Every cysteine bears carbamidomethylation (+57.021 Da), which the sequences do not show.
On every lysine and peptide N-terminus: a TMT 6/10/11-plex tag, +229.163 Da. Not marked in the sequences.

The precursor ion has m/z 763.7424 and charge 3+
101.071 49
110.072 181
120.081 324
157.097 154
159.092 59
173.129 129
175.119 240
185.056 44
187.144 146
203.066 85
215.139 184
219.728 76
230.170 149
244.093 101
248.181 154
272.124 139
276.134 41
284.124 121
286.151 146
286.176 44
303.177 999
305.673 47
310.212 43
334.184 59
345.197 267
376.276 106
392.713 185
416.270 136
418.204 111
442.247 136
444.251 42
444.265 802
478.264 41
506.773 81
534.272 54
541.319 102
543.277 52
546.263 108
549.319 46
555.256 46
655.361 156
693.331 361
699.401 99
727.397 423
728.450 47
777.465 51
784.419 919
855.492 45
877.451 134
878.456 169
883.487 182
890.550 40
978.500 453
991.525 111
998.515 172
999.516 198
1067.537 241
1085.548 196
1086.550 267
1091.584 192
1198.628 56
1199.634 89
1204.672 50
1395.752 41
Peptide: DVPWGVDSLITLAFQDQR - near certain
Elemental formula: C101[13C]4H162N25[15N]O31; Precursor error: +2.2 ppm; Intensity explained: 76%; Backbone bonds with an ion: 16 of 17; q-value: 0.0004; Protein's organism: Homo sapiens; Precursor neutral mass: 2288.205 Da; Stretches of unproven order: L12-A13
Assigned peaks: 175.12 is y1+ +R; 303.18 is y2+ +Q; 418.20 is y3+ +D; 546.26 is y4+ +Q; 693.33 is y5+ +F; 877.45 is y7+ +LA; 978.50 is y8+ +T; 1091.58 is y9+ +I; 1204.67 is y10+ +L; 345.20 is b1+ +D; 444.27 is b2+ +V; 541.32 is b3+ +P; 727.40 is b4+ +W; 784.42 is b5+ +G; 883.49 is b6+ +V; 998.52 is b7+ +D; 1085.55 is b8+ +S; 1198.63 is b9+ +L; 286.15 is y2-NH3+; 1067.54 is b8-H2O+; 416.27 is a2+; 699.40 is a4+; 855.49 is a6+; 157.10 is internal GV; 185.06 is internal DS-H2O; 187.14 is internal IT-CO; 203.07 is internal DS; 215.14 is internal IT; 244.09 is internal QD; 272.12 is internal GVD; 276.13 is internal FQ; 286.18 is internal TLA; 555.26 is internal PWGVD; 101.07 is Q immonium; 120.08 is F immonium; 159.09 is W immonium; 230.17 is cleaved tag; 999.52 is b7+ M+1

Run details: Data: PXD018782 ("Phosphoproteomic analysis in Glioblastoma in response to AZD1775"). The sample material stems from Homo sapiens. Cleaved with trypsin. Fragmented by HCD.